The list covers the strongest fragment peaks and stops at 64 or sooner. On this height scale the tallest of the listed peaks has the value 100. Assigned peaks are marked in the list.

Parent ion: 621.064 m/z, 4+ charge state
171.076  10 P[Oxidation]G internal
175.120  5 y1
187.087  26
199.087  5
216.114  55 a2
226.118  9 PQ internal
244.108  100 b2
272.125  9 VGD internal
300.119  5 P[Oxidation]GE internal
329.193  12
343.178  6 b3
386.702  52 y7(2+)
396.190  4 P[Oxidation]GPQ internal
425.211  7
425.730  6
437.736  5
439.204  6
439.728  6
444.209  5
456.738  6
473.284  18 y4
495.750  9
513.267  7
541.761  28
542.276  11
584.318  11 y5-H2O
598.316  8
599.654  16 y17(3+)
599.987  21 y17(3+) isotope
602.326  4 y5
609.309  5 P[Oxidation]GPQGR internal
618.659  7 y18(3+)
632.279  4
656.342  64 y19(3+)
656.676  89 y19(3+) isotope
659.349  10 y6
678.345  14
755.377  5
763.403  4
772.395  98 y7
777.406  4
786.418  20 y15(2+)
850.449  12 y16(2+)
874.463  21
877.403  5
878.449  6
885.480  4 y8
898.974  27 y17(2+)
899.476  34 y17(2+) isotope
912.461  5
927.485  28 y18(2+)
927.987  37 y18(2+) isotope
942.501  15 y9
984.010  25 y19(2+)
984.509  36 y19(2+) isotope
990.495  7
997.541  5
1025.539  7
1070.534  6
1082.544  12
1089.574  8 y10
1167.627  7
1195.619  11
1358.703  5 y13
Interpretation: GWVGDP[Oxidation]GPQGRP[Oxidation]GVFGLP[Oxidation]GEKGP[Oxidation]R, favoured

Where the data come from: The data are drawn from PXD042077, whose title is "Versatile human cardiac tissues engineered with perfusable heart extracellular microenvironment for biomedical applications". Species sampled: Sus scrofa domesticus. Experimental condition: material: decellularized heart extracellular matrix hydrogel. Proteins were cut into peptides with trypsin. The fragmentation method was HCD, and the measurements were made on Q Exactive HF.